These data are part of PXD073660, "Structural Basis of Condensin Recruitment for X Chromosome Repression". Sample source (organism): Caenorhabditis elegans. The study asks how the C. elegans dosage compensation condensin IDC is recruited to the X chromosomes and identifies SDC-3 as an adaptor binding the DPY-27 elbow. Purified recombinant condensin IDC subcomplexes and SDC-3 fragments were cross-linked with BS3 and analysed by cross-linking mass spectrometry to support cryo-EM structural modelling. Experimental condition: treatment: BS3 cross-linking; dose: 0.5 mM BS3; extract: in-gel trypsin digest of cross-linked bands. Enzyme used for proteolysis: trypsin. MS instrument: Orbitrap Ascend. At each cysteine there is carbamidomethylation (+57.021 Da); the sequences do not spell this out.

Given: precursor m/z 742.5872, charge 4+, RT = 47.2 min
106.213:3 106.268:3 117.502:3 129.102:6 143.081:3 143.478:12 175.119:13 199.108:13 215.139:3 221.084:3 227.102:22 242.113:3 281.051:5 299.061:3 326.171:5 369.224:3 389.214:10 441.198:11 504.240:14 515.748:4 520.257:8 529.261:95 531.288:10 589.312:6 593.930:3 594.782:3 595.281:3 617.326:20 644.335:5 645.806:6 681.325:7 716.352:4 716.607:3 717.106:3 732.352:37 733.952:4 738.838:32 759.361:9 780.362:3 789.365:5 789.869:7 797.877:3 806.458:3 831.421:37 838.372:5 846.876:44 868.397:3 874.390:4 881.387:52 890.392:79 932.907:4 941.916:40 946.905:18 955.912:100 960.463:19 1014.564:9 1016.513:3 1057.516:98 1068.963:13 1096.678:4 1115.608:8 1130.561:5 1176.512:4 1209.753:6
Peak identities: {"175.119": "y1", "389.214": "y3", "504.240": "y4", "617.326": "y5", "732.352": "y6", "831.421": "y7", "960.463": "y8", "1057.516": "y9", "529.261": "y9(2+)", "594.782": "y10(2+)", "644.335": "b6", "759.361": "b7", "874.390": "b8", "515.748": "b9(2+)", "645.806": "b11(2+)", "681.325": "b12(2+)", "738.838": "b13(2+)", "789.365": "b14(2+)", "846.876": "b15(2+)", "890.392": "b16(2+)", "593.930": "b16(3+)", "955.912": "b17(2+)", "1068.963": "b19(2+)", "520.257": "y9-H2O(2+)", "780.362": "b14-H2O(2+)", "881.387": "b16-H2O(2+)", "946.905": "b17-H2O(2+)", "199.108": "int(PE-CO)", "215.139": "int(LT)", "227.102": "int(PE)", "326.171": "int(PEV)", "441.198": "int(PEVD)", "595.281": "y10(2+) isotope", "789.869": "b14(2+) isotope"}
Assignment: RALTSDDDRPYADTDSMPEVDLDVDR
Probability correct: 99%
Modifications: none
Calculated mass: 2966.3200 Da
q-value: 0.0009
Protein: Chromosome condensation protein dpy-27 (dpy-27, P48996)
Measured neutral mass: 2966.320 Da
Order taken from the database: R1-D6, P10-Y11, V24-D25